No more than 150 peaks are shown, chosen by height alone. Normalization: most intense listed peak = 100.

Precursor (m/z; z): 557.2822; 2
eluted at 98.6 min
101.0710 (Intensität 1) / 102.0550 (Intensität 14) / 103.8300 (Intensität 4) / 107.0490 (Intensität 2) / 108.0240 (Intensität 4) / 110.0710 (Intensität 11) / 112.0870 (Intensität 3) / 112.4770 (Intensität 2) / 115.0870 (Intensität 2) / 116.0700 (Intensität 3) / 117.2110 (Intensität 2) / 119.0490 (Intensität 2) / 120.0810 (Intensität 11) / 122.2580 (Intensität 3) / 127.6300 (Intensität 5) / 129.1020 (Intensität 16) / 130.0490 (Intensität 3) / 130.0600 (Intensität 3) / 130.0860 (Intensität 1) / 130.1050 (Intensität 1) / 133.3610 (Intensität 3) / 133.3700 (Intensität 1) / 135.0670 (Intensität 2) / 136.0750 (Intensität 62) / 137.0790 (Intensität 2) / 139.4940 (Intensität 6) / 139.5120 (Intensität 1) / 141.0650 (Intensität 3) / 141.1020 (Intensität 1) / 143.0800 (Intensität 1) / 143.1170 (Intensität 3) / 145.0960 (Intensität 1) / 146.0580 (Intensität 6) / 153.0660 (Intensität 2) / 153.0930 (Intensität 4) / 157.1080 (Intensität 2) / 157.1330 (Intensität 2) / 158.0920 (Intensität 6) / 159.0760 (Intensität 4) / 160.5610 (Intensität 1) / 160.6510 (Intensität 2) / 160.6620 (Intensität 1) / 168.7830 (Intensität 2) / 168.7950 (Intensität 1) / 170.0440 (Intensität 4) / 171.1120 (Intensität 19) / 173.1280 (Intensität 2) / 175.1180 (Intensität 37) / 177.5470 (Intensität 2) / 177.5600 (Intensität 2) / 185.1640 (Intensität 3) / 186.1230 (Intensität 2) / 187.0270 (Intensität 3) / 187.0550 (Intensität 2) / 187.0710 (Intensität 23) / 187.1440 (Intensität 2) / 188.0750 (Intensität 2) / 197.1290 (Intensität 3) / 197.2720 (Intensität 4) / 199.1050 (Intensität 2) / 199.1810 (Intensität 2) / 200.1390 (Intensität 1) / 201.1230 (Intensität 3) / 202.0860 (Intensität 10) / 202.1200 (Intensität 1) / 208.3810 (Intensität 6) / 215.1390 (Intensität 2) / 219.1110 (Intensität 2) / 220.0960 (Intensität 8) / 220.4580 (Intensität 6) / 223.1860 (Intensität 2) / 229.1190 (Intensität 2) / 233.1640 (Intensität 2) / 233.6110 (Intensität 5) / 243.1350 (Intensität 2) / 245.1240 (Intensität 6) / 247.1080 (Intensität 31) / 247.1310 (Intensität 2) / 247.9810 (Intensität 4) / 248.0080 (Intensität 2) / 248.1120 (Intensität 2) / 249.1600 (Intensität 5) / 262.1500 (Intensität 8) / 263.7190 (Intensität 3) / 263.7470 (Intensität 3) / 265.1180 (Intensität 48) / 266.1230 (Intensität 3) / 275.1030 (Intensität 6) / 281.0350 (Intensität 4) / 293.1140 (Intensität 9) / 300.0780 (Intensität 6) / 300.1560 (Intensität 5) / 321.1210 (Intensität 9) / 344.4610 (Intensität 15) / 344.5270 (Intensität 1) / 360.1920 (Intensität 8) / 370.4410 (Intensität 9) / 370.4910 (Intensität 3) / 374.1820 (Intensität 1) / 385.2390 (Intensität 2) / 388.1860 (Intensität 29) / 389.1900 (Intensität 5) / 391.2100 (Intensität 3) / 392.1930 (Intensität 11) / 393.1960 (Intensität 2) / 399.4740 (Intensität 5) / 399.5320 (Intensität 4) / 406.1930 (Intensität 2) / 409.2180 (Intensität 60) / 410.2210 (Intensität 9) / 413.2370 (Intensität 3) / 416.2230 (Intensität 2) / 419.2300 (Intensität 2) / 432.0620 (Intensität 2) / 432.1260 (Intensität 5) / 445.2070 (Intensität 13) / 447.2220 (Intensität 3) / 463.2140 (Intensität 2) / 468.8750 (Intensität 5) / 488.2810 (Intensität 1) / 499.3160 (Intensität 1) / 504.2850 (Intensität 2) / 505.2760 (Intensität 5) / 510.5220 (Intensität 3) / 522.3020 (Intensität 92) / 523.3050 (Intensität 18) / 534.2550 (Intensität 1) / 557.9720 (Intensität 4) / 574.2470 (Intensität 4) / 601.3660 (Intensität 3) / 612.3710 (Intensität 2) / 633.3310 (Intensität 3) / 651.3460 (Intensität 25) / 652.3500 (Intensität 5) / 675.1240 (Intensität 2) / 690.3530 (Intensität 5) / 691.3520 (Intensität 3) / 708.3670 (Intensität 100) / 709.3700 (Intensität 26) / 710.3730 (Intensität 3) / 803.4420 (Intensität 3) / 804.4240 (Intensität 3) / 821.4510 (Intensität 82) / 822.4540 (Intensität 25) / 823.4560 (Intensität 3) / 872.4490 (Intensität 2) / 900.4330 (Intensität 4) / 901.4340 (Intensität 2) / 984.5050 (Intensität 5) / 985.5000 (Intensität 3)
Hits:
#1 EYLGELFSR [99%]
Formula: C51H76N12O16
Bond coverage: 8 of 8
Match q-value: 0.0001
Precursor neutral mass: 1112.550 Da
Residues the ladder does not order: none
Peaks accounted for: a1 102.0550, immonium R-17 112.0870, immonium F 120.0810, immonium Y 136.0750, immonium Y 13C 137.0790, int(LG-28) 143.1170, y1-18 157.1080, y1-17 158.0920, int(GE-28) 159.0760, int(LG) 171.1120, y1 175.1180, int(GE) 187.0710, int(GE) 13C 188.0750, int(EL-28) 215.1390, int(EL) 243.1350, y2-17 245.1240, y2 262.1500, a2 265.1180, a2 13C 266.1230, b2-18 275.1030, b2 293.1140, int(LGE) 300.1560, b3-18 388.1860, b3-18 13C 389.1900, y3-18 391.2100, y3-17 392.1930, y3-17 13C 393.1960, b3 406.1930, y3 409.2180, y3 13C 410.2210, int(LGEL) 413.2370, b4-18 445.2070, int(GELF) 447.2220, b4 463.2140, y4-18 504.2850, y4-17 505.2760, y4 522.3020, y4 13C 523.3050, b5-18 574.2470, y5-18 633.3310, y5 651.3460, y5 13C 652.3500, y6-18 690.3530, y6-18 13C 691.3520, y6 708.3670, y6 13C 709.3700, y6 13C2 710.3730, y7-18 803.4420, y7-17 804.4240, y7 821.4510, y7 13C 822.4540, y7 13C2 823.4560, y8 984.5050, y8 13C 985.5000

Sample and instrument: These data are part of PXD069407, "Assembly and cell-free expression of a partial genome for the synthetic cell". PURE reactions (37 °C, 16 h) digested overnight with trypsin in ammonium bicarbonate; nano-LC C18 (50 cm, 105 min gradient) on Q Exactive Plus, data-dependent top-10 HCD. Sample conditions: material: cell-free expression reaction (PURE system); time: 16 h at 37 °C; extract: tryptic digest. The proteins underwent trypsin digestion.